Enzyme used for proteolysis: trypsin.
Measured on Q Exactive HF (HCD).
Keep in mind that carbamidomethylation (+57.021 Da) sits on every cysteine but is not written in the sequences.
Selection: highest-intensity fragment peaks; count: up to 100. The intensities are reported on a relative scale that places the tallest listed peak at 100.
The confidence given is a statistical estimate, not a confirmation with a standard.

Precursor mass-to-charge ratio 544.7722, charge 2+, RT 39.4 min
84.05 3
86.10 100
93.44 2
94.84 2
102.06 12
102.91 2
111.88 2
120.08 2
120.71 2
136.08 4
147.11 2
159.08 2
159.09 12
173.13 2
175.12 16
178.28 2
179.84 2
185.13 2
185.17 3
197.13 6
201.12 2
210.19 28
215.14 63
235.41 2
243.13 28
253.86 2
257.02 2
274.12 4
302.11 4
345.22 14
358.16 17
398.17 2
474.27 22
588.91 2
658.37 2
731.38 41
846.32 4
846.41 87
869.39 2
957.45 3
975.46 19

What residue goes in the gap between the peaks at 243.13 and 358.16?
Difference 115.03, in line with aspartate (D) (residue mass 115.03).

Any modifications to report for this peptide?
None to report.

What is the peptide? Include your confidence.
LEDWAEAVR, 0.99

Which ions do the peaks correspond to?
84.05 (imm. E-H2O), 86.10 (imm. L/I), 102.06 (imm. E), 159.09 (imm. W), 175.12 (y1), 215.14 (a2), 243.13 (b2), 274.12 (int. DW-CO), 302.11 (int. DW), 345.22 (y3), 358.16 (b3), 474.27 (y4), 731.38 (y6), 846.41 (y7), 957.45 (y8-H2O), 975.46 (y8)

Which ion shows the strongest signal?
What appears at m/z 86.10 is imm. L/I, namely the immonium ion of leucine or isoleucine.

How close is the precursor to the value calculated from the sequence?
Taking 544.7722 as the calculated m/z, the error equals 0.0 ppm.

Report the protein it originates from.
Slr0151 protein (slr0151, P74450), residues 198 to 206.

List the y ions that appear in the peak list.
y1, y3, y4, y6, y7 and y8.